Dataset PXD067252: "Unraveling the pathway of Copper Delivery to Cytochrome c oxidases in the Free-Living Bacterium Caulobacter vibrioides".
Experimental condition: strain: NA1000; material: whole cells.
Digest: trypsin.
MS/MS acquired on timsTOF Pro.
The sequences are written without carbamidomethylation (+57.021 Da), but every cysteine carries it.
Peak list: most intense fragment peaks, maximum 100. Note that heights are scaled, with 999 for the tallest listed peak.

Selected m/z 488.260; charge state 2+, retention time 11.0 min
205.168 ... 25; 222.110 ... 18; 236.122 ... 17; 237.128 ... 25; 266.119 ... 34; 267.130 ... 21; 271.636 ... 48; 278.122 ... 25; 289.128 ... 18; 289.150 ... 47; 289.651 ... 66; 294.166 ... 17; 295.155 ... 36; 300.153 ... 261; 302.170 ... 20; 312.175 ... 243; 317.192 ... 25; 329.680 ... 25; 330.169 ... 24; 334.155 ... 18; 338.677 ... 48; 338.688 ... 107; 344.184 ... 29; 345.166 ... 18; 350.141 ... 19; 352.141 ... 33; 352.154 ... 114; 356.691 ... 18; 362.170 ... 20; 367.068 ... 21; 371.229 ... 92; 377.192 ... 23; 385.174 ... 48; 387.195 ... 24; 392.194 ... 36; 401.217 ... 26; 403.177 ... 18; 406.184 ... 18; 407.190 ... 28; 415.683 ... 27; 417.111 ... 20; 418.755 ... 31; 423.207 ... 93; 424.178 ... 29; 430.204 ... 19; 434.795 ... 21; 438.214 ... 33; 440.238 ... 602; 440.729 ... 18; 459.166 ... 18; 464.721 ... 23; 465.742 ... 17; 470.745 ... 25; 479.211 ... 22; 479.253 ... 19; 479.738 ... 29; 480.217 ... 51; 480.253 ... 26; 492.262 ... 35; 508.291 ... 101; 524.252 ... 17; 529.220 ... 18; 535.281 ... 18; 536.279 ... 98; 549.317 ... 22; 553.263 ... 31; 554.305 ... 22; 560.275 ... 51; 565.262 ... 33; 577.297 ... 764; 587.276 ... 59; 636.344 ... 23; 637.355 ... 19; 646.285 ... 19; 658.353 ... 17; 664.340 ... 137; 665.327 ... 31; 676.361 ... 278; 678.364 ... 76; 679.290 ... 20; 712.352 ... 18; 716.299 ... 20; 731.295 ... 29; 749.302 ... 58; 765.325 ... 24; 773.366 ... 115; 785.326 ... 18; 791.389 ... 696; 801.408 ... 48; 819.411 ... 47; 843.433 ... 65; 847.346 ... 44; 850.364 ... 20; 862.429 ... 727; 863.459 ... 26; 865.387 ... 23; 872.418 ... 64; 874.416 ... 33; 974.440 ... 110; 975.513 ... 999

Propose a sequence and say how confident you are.
LADVHQHR - 99%

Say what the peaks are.
y2 312.175, y3 440.238, y4 577.297, y4^2+ 289.150, y5 676.361, y5^2+ 338.688, y6 791.389, y7 862.429, b3 300.153, b5 536.279, b6 664.340, b7 801.408, y2-H2O 294.166, y2-NH3 295.155, y3-NH3 423.207, y4-NH3 560.275, y5-NH3^2+ 330.169, y6-H2O 773.366, y6-H2O^2+ 387.195, b7-H2O^2+ 392.194, a6 636.344, p-H2O^2+ 479.253, p-NH3^2+ 479.738, p 975.513, internal DVHQ 480.217

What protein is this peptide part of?
Acyl-CoA dehydrogenase (CCNA_03184, A0A0H3CAZ0), residues 55 to 62.